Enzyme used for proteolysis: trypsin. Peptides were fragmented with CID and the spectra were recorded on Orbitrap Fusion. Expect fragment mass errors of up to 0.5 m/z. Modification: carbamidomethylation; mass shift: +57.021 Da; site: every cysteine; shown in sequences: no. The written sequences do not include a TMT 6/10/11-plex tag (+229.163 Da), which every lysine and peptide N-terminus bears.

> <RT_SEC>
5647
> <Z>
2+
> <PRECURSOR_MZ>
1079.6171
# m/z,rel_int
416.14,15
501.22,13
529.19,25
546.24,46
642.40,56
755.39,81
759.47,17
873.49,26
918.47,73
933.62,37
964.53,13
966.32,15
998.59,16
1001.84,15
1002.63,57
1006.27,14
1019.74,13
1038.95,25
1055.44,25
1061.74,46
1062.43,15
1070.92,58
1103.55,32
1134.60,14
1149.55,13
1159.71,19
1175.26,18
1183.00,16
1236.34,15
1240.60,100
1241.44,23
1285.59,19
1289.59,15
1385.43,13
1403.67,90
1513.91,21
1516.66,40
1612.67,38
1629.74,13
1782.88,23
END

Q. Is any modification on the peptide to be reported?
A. No modification to report.

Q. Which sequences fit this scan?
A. EGLLLYHTENNVGLK
Probability correct: 0.99

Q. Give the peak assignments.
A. 546.24 (y3), 759.47 (y5), 873.49 (y6), 1002.63 (y7), 1103.55 (y8), 1240.60 (y9), 1403.67 (y10), 1516.66 (y11), 1629.74 (y12), 416.14 (b2), 529.19 (b3), 642.40 (b4), 755.39 (b5), 918.47 (b6), 1055.44 (b7), 1285.59 (b9), 1513.91 (b11), 1612.67 (b12), 1782.88 (b14), 501.22 (a3), 1070.92 (p-H2O²⁺), 1241.44 (y9 isotope)

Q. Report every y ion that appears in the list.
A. y3, y5, y6, y7, y8, y9, y10, y11 and y12.

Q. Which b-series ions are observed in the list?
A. b2, b3, b4, b5, b6, b7, b9, b11, b12 and b14.

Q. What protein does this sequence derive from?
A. Tetraspanin-9 (TSPAN9, O75954), residues 121 to 135.